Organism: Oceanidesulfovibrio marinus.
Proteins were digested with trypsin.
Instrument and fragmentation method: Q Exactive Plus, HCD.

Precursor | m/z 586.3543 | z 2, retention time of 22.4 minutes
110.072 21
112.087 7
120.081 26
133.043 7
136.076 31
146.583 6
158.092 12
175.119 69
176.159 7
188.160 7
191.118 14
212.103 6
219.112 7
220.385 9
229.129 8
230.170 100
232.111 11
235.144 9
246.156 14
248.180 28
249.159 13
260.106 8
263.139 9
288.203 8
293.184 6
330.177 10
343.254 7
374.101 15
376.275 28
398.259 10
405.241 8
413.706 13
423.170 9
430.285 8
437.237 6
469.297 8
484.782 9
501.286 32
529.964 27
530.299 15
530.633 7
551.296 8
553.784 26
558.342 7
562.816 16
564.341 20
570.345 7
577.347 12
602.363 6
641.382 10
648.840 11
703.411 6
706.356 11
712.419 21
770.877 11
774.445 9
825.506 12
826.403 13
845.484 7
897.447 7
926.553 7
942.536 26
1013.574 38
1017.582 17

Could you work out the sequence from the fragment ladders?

With m/z 586.3543 and charge 2+, the precursor has a neutral mass of 1170.694 Da.

y-ion ladder, read starting at the C-terminus, from H2O plus a proton (19.018):
y1 175.119: +156.101 = R
y2 246.156: +71.037 = A
y ion 602.363: +356.207 = a stretch that the mass alone does not identify
y ion 703.411: +101.048 = T
y ion 774.445: +71.034 = A
y ion 845.484: +71.039 = A
Between the last y ion and the whole peptide (MH+): 326.22 = P with the terminal +229.16

b fragments, read from the N-terminus, starting with one proton (1.007):
b2 398.259: +397.252 = a gap that could be A + P, after taking off the terminal +229.16
b3 469.297: +71.038 = A
b4 570.345: +101.048 = T
b5 641.382: +71.037 = A
b6 712.419: +71.037 = A
b7 825.506: +113.087 = L/I
b8 926.553: +101.047 = T
Last b ion to whole peptide (MH+, less water): 227.14 = a gap that could be A + R, or L/I + N, or Q + V

Match = (tmt)-PAATAALTAR, mass (calc.) = 1170.692 Da. The mass differences alone cannot distinguish L from I.

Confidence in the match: 0.99
Assignments:
- R-NH3 immonium, 112.087
- y1-NH3+, 158.092
- y1+, 175.119
- y2-NH3+, 229.129
- intact tag, 230.170
- y2+, 246.156
- y3-NH3+, 330.177
- b2+, 398.259
- b3+, 469.297
- b4+, 570.345
- precursor-H2O++, 577.347
- y6+, 602.363
- b5+, 641.382
- y7+, 703.411
- b6+, 712.419
- y8+, 774.445
- b7+, 825.506
- y9+, 845.484
- b8+, 926.553